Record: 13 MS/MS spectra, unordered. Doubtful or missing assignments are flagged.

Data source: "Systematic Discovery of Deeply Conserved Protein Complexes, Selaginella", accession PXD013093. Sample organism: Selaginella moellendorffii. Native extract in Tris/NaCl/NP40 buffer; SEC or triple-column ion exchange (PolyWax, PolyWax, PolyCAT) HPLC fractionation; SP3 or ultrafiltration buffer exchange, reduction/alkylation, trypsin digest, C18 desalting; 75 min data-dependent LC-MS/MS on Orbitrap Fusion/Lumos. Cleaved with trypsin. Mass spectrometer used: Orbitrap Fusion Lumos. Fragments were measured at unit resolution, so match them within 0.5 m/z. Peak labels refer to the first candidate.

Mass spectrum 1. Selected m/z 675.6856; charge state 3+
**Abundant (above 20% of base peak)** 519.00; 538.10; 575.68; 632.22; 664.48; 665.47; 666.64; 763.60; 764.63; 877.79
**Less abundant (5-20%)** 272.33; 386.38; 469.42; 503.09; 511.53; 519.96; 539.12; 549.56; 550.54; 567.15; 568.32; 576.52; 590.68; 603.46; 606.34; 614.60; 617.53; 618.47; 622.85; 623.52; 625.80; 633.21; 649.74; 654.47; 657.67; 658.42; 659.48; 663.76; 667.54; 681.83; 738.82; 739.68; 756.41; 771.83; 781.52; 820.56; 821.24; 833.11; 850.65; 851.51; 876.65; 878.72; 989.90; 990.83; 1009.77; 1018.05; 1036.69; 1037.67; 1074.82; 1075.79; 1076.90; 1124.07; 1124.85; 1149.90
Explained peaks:
m/z 272.33: y2
m/z 386.38: y3
m/z 549.56: y4
m/z 664.48: y5
m/z 763.60: y6
m/z 876.65: y7
m/z 469.42: b8(2+)
m/z 1036.69: b9
m/z 519.00: b9(2+)
m/z 1149.90: b10
m/z 575.68: b10(2+)
m/z 632.22: b11(2+)
m/z 681.83: b12(2+)
m/z 820.56: b14(2+)
m/z 877.79: b15(2+)
m/z 781.52: a7
m/z 550.54: y4 isotope
m/z 665.47: y5 isotope
m/z 764.63: y6 isotope
m/z 1037.67: b9 isotope
Best hit: HATEELQQVLLVDYNPR
Posterior probability: 0.99
Elemental formula: C89H141N25O29

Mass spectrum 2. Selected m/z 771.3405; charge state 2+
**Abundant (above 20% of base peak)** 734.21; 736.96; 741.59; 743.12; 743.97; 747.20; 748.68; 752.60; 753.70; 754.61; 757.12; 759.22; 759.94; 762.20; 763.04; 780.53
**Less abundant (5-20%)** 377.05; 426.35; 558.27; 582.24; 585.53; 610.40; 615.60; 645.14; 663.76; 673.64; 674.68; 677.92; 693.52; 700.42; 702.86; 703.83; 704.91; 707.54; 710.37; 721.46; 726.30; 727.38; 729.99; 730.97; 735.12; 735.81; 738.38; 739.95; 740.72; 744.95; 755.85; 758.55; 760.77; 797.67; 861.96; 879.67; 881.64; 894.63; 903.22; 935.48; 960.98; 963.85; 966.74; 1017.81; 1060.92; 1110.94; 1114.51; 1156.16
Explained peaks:
m/z 780.53: y7
m/z 558.27: b5-H2O
m/z 645.14: b6-H2O
Best hit: EM[Oxidation]ADLSVSETSSNR
Posterior probability: 0.90
Elemental formula: C59H100N18O28S

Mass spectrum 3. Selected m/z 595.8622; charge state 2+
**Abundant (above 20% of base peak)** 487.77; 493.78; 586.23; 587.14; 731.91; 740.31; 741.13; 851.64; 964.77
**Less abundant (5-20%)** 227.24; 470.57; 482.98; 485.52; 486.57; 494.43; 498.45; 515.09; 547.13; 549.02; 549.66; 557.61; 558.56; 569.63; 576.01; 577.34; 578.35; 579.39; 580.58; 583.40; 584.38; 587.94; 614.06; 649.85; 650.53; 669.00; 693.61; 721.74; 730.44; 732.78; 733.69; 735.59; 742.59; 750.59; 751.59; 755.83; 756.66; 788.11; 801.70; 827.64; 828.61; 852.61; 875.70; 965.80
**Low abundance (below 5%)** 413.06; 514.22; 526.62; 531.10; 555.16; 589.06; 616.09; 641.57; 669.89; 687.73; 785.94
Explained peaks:
m/z 693.61: y7
m/z 750.59: y8
m/z 851.64: y9
m/z 964.77: y10
m/z 482.98: y10(2+)
m/z 498.45: b5
m/z 569.63: b6
m/z 470.57: a5
m/z 587.14: precursor-H2O(2+)
m/z 751.59: y8 isotope
m/z 852.61: y9 isotope
m/z 965.80: y10 isotope
Best hit: ILITGATGFLGK
Posterior probability: 0.90
Elemental formula: C56H95N13O15

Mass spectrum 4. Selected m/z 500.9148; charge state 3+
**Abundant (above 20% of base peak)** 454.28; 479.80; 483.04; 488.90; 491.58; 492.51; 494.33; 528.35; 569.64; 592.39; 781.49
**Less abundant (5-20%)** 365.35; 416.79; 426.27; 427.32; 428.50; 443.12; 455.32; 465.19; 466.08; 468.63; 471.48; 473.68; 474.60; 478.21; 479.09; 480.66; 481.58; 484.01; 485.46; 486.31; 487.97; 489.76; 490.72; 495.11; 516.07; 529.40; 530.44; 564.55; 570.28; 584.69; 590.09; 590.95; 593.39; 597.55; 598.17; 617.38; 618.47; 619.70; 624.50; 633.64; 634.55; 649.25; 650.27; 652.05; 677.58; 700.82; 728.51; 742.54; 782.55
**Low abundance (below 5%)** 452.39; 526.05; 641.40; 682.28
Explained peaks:
m/z 592.39: y6
m/z 516.07: y9(2+)
m/z 471.48: b4
m/z 618.47: b5
m/z 781.49: b6
m/z 454.28: b4-NH3
m/z 593.39: y6 isotope
m/z 782.55: b6 isotope
Best hit: RAQDFYKPGSM[Oxidation]GK
Posterior probability: 0.90
Elemental formula: C65H101N19O20S

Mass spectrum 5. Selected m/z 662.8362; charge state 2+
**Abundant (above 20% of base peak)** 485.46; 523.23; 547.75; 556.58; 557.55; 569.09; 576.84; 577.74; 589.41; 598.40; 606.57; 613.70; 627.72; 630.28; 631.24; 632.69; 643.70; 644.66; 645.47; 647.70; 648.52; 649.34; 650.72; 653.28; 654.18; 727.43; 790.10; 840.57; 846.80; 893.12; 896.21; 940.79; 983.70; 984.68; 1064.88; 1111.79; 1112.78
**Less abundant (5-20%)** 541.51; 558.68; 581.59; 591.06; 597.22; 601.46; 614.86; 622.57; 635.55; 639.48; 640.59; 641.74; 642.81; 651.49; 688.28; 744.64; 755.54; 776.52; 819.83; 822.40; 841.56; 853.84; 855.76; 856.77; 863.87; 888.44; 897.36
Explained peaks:
m/z 485.46: y4
m/z 598.40: y5
m/z 523.23: b4
m/z 727.43: b6
m/z 840.57: b7
m/z 822.40: b7-H2O
m/z 654.18: precursor-H2O(2+)
m/z 841.56: b7 isotope
Best hit: M[Oxidation]LDM[Oxidation]GFLPQIK
Posterior probability: 0.98
Elemental formula: C59H97N13O17S2

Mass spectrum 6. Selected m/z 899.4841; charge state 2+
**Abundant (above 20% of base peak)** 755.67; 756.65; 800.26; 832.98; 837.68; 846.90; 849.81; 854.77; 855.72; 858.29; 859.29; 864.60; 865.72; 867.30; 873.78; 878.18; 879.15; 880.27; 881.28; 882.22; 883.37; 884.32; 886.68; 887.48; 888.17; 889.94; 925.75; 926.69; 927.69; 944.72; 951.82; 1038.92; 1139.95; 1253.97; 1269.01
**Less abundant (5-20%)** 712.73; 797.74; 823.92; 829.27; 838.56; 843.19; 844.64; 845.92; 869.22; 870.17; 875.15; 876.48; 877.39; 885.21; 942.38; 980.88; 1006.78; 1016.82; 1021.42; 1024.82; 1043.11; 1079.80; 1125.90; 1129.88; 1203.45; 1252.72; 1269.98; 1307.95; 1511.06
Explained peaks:
m/z 854.77: y8
m/z 925.75: y9
m/z 1038.92: y10
m/z 1139.95: y11
m/z 1269.01: y12
m/z 944.72: b10
m/z 1253.97: b13
m/z 837.68: y8-NH3
m/z 838.56: y8-NH3 isotope
m/z 855.72: y8 isotope
m/z 1269.98: y12 isotope
Best hit: TGGDAQETLAPLVDVALK
Posterior probability: 0.90
Elemental formula: C78H132N20O28

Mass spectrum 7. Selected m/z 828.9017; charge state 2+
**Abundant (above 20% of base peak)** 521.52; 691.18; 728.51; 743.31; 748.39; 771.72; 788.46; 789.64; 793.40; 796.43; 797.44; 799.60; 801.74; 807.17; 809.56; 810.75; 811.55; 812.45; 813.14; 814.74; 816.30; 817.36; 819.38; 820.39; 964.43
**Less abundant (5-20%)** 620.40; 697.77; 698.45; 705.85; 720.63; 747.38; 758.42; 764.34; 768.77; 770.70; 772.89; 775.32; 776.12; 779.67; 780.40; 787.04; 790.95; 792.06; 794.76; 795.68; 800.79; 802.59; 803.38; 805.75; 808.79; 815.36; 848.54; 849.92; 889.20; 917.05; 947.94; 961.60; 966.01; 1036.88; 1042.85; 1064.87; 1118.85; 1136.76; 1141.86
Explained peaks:
m/z 620.40: y5
m/z 748.39: y7
Best hit: YLAADSSSNGAVFQAR
Posterior probability: 0.90
Elemental formula: C71H109N21O25

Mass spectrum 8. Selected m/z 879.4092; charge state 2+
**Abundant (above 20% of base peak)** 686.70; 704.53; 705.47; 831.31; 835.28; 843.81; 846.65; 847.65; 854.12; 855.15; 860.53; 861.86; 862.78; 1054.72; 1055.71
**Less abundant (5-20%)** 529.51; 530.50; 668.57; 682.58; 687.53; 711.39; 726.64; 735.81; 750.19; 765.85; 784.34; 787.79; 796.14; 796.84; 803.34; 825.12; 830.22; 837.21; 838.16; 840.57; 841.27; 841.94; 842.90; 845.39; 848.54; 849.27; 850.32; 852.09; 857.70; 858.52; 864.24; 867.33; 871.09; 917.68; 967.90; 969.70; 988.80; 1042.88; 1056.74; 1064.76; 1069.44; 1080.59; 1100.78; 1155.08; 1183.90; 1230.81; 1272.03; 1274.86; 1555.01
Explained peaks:
m/z 529.51: y5
m/z 787.79: y7
m/z 1054.72: y10
m/z 1183.90: y11
m/z 704.53: b7
m/z 1100.78: b11
m/z 1555.01: b15
m/z 840.57: b9-H2O
m/z 1055.71: y10 isotope
Best hit: EDATASEPGLEEPVEGK
Posterior probability: 0.90
Elemental formula: C73H116N18O32

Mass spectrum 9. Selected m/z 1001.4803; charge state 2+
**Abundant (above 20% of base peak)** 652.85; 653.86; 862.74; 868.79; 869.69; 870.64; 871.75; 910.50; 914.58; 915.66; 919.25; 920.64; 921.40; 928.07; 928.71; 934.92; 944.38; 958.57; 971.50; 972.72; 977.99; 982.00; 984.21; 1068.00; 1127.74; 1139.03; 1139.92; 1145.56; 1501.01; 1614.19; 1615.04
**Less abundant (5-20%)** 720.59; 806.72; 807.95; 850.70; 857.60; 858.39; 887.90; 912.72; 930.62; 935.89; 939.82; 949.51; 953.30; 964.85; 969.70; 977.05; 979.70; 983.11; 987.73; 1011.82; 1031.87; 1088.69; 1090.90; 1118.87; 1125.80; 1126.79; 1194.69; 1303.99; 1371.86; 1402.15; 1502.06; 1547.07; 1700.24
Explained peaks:
m/z 857.60: y7
m/z 914.58: y8
m/z 971.50: y9
m/z 1088.69: b10
m/z 1145.56: b11
m/z 1371.86: b13
m/z 928.07: b17(2+)
m/z 871.75: b16(2+) or y16-H2O(2+)
Best hit: LETITDKDDGGPEEIQIE
Posterior probability: 0.90
Elemental formula: C84H136N20O36

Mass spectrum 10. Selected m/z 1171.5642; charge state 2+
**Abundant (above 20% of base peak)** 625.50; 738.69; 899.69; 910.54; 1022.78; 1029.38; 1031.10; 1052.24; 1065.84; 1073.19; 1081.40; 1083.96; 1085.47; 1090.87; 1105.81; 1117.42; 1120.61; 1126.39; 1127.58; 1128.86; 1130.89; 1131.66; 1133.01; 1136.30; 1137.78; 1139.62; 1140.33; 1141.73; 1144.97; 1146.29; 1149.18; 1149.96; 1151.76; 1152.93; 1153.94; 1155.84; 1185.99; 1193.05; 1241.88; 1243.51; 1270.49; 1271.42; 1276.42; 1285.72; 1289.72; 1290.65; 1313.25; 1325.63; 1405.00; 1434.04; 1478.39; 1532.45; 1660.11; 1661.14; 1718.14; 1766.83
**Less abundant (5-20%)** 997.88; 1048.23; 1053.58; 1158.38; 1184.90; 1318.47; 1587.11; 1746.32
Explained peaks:
m/z 625.50: y7
m/z 738.69: y8
m/z 1241.88: y13
Best hit: SGTFAIDVM[Oxidation]YADTSELPAGVGPK
Posterior probability: 0.60
Alternative assignments: something else (confidence 0.40)

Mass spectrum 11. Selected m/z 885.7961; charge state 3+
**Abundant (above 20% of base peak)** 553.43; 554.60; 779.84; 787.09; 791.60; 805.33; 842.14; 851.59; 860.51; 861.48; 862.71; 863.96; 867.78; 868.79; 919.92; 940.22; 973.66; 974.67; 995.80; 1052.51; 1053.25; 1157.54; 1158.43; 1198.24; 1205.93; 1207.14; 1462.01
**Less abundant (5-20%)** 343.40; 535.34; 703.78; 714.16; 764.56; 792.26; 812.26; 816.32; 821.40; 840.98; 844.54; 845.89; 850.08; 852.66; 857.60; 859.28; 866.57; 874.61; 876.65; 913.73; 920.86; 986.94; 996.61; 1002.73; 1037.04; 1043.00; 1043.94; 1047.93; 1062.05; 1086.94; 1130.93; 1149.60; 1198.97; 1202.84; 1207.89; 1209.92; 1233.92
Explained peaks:
m/z 343.40: y3
m/z 553.43: y5
m/z 862.71: y8
m/z 919.92: y9
m/z 1047.93: y10
m/z 842.14: y16(2+)
m/z 535.34: b5
m/z 860.51: b8
m/z 973.66: b9
m/z 1462.01: b14
m/z 805.33: b15(2+)
m/z 995.80: b19(2+)
m/z 1052.51: b20(2+)
m/z 1157.54: b22(2+)
m/z 554.60: y5 isotope
m/z 861.48: b8 isotope
m/z 920.86: y9 isotope
m/z 974.67: b9 isotope
Best hit: M[Oxidation]GDSQPEVLSTATQFQGPVLPIVPK
Posterior probability: 0.90
Elemental formula: C118H191N29O38S

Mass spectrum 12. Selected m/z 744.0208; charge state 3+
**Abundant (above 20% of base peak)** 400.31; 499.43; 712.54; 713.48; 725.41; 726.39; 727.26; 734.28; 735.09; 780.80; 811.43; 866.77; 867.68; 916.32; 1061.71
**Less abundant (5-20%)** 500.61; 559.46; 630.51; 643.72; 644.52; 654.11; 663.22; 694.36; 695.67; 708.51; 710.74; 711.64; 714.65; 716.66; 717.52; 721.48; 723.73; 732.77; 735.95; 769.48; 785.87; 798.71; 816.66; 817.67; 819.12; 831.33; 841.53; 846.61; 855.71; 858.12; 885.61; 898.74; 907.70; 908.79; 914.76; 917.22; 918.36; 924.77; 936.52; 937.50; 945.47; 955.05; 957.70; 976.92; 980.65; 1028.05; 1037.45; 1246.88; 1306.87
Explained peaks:
m/z 400.31: y3
m/z 499.43: y4
m/z 712.54: y6
m/z 811.43: y7
m/z 924.77: y8
m/z 936.52: y16(2+)
m/z 885.61: b8
m/z 1306.87: b11
m/z 654.11: b11(2+)
m/z 710.74: b12(2+)
m/z 866.77: b15(2+)
m/z 916.32: b16(2+)
m/z 769.48: b7-NH3
m/z 713.48: y6 isotope
Best hit: EDNNLSLVEYELVNVVDEH
Posterior probability: 0.90
Elemental formula: C96H148N24O37

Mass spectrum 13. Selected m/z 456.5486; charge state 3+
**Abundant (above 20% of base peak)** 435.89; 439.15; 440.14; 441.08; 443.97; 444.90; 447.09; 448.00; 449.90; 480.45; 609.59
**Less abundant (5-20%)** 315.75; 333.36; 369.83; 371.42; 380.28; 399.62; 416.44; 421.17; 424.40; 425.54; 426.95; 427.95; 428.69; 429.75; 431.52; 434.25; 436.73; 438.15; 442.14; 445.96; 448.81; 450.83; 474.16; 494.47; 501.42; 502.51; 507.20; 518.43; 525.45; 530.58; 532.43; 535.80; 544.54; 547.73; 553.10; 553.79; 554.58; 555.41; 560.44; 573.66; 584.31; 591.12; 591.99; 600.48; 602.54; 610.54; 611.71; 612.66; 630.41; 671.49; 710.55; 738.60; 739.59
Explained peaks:
m/z 333.36: y3
m/z 480.45: y4
m/z 609.59: y5
m/z 738.60: y6
m/z 369.83: y6(2+)
m/z 501.42: b4
m/z 630.41: b5
m/z 380.28: b6(2+)
m/z 444.90: b7(2+)
m/z 518.43: b8(2+)
m/z 435.89: b7-H2O(2+)
m/z 611.71: b10(2+) or y10-H2O(2+)
m/z 610.54: y5 isotope
m/z 739.59: y6 isotope
Best hit: KDQEEEEFSVK
Posterior probability: 0.95
Elemental formula: C58H90N14O24